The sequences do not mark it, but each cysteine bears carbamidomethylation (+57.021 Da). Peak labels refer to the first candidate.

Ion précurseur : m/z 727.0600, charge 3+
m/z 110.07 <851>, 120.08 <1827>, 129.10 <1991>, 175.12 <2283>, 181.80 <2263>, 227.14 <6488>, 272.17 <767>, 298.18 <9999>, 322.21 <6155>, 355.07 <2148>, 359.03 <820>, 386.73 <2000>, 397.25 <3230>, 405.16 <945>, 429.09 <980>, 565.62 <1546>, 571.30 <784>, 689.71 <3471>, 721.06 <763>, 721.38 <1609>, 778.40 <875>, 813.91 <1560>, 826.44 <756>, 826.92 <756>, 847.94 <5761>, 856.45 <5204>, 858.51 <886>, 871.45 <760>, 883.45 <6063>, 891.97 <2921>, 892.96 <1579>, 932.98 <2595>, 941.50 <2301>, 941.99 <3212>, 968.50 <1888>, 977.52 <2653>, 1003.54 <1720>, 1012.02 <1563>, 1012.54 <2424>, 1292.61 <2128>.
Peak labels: 175.12: y1, 227.14: b2, 298.18: b3, 322.21: y6²⁺, 386.73: y7²⁺, 397.25: b4, 721.06: parent-H2O³⁺, 721.38: parent-NH3³⁺, 847.94: y14-NH3²⁺, 856.45: y14²⁺, 883.45: y15-NH3²⁺, 891.97: y15²⁺, 932.98: y16-NH3²⁺, 941.50: y16²⁺, 968.50: y17-NH3²⁺
Ranking: {"[+42.0106]-ALAVAPWGRQWEEARALGR": "probable"}
Modified residues: acetylation on the N-terminus
Chemical formula: C98H151N31O26
Precursor error: +6.2 ppm
Protein match: E3 ubiquitin-protein ligase CBL-C (CBLC, Q9ULV8)
Location: 2-20
Measured neutral mass: 2178.158 Da

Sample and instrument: The sample was obtained from Homo sapiens. Digestion protease: trypsin. The fragmentation method was HCD.